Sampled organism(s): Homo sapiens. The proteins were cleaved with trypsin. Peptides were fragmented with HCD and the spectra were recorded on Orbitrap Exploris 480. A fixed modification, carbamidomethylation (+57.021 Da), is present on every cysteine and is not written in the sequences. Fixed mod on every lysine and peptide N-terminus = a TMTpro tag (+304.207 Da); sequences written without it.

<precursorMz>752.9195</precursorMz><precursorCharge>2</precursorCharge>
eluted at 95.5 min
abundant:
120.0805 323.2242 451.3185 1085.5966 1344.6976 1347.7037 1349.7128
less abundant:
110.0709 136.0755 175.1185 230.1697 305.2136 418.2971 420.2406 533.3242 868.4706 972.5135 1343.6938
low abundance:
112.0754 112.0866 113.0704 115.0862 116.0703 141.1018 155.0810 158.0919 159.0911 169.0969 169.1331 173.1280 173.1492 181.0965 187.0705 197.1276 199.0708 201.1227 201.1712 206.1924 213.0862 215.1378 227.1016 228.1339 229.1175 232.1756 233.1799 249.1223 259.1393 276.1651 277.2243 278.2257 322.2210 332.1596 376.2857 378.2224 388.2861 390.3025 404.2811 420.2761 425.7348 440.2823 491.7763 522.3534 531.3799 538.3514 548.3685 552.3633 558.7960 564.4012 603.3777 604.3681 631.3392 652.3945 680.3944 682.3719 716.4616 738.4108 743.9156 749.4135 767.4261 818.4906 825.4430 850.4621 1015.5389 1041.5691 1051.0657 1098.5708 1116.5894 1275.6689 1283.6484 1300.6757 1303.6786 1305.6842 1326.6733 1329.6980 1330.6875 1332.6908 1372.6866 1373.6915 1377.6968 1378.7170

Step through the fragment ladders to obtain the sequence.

Precursor m/z 752.9195 at 2+ works out to 1503.824 Da neutral mass.

y series from the C-terminal end, starting value H2O + H+ (19.018):
y1 175.1185: +156.1007 = R
y2 276.1651: +101.0466 = T
y ion 738.4108: +462.2457 = a gap that this step does not resolve
y ion 825.4430: +87.0322 = S
y ion 972.5135: +147.0705 = F
y ion 1085.5966: +113.0831 = L/I
Last y ion to whole peptide (MH+): 419.24 = D with the terminal +304.21

In the b series, reading runs from the N-terminus and begins at a proton (1.007):
b1 420.2406: +419.2333 = D with the terminal +304.21
b2 533.3242: +113.0836 = L/I
b3 680.3944: +147.0702 = F
b4 767.4261: +87.0317 = S
b5 868.4706: +101.0445 = T
b6 1015.5389: +147.0683 = F
b7 1116.5894: +101.0505 = T
From the last b ion to the whole peptide (MH+ - H2O): 370.23 = a gap that this step does not resolve

Joining the ladders at b 1116.5894 and y 276.1651: 113.08 = L/I

The spectrum matches DLFSTFTITR, whose calculated mass is 1503.826 Da. These steps cannot tell L from I.

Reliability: 99%
What each peak is:
y1	175.1185
y2	276.1651
y6	738.4108
y7	825.4430
y8	972.5135
y9	1085.5966
b1	420.2406
b2	533.3242
b3	680.3944
b4	767.4261
b5	868.4706
b6	1015.5389
b7	1116.5894
y1-NH3	158.0919
y2-NH3	259.1393
b4-H2O	749.4135
b5-H2O	850.4621
b7-H2O	1098.5708
a3	652.3945
precursor-H2O(2+)	743.9156
immonium R-NH3	112.0866
immonium F	120.0805
whole tag	305.2136